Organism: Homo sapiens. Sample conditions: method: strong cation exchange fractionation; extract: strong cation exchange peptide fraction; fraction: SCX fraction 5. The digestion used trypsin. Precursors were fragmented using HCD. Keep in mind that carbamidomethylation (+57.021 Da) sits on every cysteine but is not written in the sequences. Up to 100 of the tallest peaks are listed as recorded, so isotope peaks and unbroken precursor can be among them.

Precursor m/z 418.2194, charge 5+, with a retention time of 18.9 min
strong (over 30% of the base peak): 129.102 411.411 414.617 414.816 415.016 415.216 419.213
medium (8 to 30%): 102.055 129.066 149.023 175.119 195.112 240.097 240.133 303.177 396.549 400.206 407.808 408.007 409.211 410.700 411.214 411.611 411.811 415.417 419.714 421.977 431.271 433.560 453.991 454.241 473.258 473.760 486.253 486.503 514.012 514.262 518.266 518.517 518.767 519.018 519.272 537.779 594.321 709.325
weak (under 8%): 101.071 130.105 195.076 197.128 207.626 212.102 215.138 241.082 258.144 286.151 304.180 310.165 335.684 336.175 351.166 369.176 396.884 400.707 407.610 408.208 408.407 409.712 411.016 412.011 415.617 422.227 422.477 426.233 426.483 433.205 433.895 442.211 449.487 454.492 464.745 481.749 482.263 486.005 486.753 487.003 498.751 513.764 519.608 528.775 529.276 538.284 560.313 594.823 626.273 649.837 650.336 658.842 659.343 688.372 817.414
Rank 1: QQEKEKELEKEQEKQR [0.99]
Calculated monoisotopic mass: 2086.0655 Da; Precursor mass error: -2.3 ppm; Intensity explained: 49%; From protein: Protein PRRC2C (PRRC2C, Q9Y520); Protein's organism: Homo sapiens; Order not shown by the fragments: Q1-K4
Explained peaks: {"414.816": "p-NH3^5", "415.016": "p-NH3^5 isotope", "415.216": "p-NH3^5 2nd isotope", "414.617": "p-H2O^5", "303.177": "y2", "102.055": "E immonium", "473.258": "y7++", "240.097": "b2-NH3", "415.417": "p-NH3^5 3rd isotope", "175.119": "y1", "400.206": "y6-H2O++", "431.271": "y3", "594.321": "y9++", "473.760": "y7++ isotope", "409.211": "y6++", "396.549": "y9+++", "537.779": "y8++", "514.262": "b4", "658.842": "y10++", "538.284": "y8++ isotope", "529.276": "y8-H2O++ isotope", "528.775": "y8-H2O++", "400.707": "y6-H2O++ isotope", "560.313": "y4", "594.823": "y9++ isotope", "482.263": "y11+++", "335.684": "y5-H2O++", "442.211": "b7-NH3++", "101.071": "a1", "396.884": "y9+++ isotope", "409.712": "y6++ isotope", "817.414": "y6", "688.372": "y5", "336.175": "y5-NH3++", "286.151": "y2-NH3", "498.751": "b8-NH3++", "659.343": "y10++ isotope", "207.626": "y3-NH3++", "464.745": "y7-NH3++", "650.336": "y10-H2O++ isotope", "649.837": "y10-H2O++", "626.273": "b5-NH3", "304.180": "y2 isotope"}